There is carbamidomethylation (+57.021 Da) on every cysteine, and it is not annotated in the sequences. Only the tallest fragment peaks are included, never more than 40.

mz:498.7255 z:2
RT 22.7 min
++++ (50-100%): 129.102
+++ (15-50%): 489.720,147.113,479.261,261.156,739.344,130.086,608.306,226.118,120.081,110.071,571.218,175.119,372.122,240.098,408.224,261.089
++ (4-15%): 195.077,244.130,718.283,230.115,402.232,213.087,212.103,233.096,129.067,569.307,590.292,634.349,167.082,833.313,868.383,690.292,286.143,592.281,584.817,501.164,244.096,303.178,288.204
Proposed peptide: QEMEAFNK
Confidence: confident, 99%
PTMs: none
Elemental formula: C42H65N11O15S
Precursor mass error: -1.8 ppm
Matched intensity: 72%
Protein's organism: Mus musculus
Measured neutral mass: 995.436 Da
Assignments: imm(F) (120.081), y1-H2O (129.102), y1-NH3 (130.086), y1 (147.113), a2 (230.115), EM-CO internal (233.096), b2-H2O (240.098), y2-NH3 (244.130), EM internal (261.089), y2 (261.156), b3-NH3 (372.122), y3 (408.224), y4 (479.261), p-H2O++ (489.720), b4-NH3 (501.164), b5-H2O (571.218), y5-H2O (590.292), y5 (608.306), b6-H2O (718.283), y6 (739.344), b7-NH3 (833.313), y7 (868.383)

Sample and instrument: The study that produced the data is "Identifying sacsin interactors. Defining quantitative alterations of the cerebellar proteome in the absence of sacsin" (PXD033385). Organisms in this study: Homo sapiens and Mus musculus. Experimental condition: strain: C57BL/6; material: cerebellum; genotype: wild type; extract: whole tissue lysate (8 M urea); method: Orbitrap Exploris 480. Proteins were digested with trypsin. MS2 fragmentation method: HCD.